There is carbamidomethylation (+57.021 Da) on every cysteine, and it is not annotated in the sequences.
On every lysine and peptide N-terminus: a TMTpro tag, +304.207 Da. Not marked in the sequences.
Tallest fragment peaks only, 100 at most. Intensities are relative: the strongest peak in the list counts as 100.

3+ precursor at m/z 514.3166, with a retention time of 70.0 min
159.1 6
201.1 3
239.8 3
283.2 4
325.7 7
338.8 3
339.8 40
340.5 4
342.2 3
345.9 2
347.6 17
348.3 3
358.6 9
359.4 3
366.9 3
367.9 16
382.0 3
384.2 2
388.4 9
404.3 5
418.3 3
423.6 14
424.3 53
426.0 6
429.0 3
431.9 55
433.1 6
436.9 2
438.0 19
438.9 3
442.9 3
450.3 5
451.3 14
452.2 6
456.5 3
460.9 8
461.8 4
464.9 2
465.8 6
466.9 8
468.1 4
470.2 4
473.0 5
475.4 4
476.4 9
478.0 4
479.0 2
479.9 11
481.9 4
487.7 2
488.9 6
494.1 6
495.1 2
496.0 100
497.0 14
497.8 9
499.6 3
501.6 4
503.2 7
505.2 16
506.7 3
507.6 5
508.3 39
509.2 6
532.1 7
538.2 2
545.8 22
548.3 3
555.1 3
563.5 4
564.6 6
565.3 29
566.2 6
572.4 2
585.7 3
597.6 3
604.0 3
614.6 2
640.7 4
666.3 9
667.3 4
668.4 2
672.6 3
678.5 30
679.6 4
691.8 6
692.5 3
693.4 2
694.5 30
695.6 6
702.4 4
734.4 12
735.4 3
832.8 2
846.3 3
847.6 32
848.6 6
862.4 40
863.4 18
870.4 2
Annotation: 451.3 -> y1 +K, 678.5 -> y3 +VQ, 339.8 -> y3++, 862.4 -> y5 +PS, 431.9 -> y5++, 505.2 -> y6++ +F, 418.3 -> b1 +L, 545.8 -> b7++, 508.3 -> precursor-H2O+++
Proposed peptide: LNFPSVQK
Estimated probability: 0.50
Precursor neutral mass: 1539.928 Da

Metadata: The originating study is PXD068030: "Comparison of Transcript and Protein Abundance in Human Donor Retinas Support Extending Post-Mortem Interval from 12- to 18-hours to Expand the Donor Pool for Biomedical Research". Sample source (organism): Homo sapiens. The sample: material: retina (macular punch inferior to fovea); mixed in multiplex: post-mortem interval 12 h and 18 h, 7 donors; fraction: high pH fraction 90% acetonitrile. Digestion: trypsin. The instrument in this experiment was Orbitrap Eclipse; ions were fragmented by CID. Fragment masses are of low resolution, good to about 0.5 m/z.